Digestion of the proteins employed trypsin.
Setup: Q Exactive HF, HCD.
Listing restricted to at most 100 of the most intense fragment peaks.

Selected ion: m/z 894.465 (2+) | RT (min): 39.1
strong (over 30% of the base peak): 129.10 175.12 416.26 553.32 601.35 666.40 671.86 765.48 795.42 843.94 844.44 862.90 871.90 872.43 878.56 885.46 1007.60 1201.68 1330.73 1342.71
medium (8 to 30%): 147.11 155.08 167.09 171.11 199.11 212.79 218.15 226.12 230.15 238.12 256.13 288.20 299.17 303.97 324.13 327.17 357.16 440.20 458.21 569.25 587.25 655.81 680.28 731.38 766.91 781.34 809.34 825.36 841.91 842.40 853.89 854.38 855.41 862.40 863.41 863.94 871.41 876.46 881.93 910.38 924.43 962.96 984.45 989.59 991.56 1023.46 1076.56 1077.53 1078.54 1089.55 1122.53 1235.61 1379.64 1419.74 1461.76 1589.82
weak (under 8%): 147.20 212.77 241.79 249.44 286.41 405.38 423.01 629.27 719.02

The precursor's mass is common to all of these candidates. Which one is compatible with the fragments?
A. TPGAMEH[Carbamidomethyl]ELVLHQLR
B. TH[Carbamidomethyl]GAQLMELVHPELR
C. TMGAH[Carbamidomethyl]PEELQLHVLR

Answer: A (TPGAMEH[Carbamidomethyl]ELVLHQLR). Matched b and y ions: 27 for A, 3 for B and 9 for C.

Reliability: probable, 90%
Fragment ions:
| m/z | ion |
|---|---|
| 155.08 | internal PG |
| 171.11 | a2 |
| 175.12 | y1 |
| 199.11 | b2 |
| 226.12 | internal PGA |
| 238.12 | b3-H2O |
| 256.13 | b3 |
| 288.20 | y2 |
| 299.17 | a4 |
| 324.13 | internal EH[Carbamidomethyl] |
| 327.17 | b4 |
| 416.26 | y3 |
| 440.20 | b5-H2O |
| 458.21 | b5 |
| 553.32 | y4 |
| 569.25 | b6-H2O |
| 587.25 | b6 |
| 601.35 | y9++ |
| 666.40 | y5 |
| 680.28 | internal PGAMEH[Carbamidomethyl] |
| 731.38 | y11++ |
| 765.48 | y6 |
| 766.91 | y12++ |
| 781.34 | b7 |
| 795.42 | y13++ |
| 843.94 | y14++ |
| 844.44 | y14++ isotope |
| 878.56 | y7 |
| 885.46 | precursor-H2O++ |
| 910.38 | b8 |
| 989.59 | y8-H2O |
| 1007.60 | y8 |
| 1023.46 | b9 |
| 1122.53 | b10 |
| 1201.68 | y9 |
| 1235.61 | b11 |
| 1330.73 | y10 |
| 1461.76 | y11 |
| 1589.82 | y13 |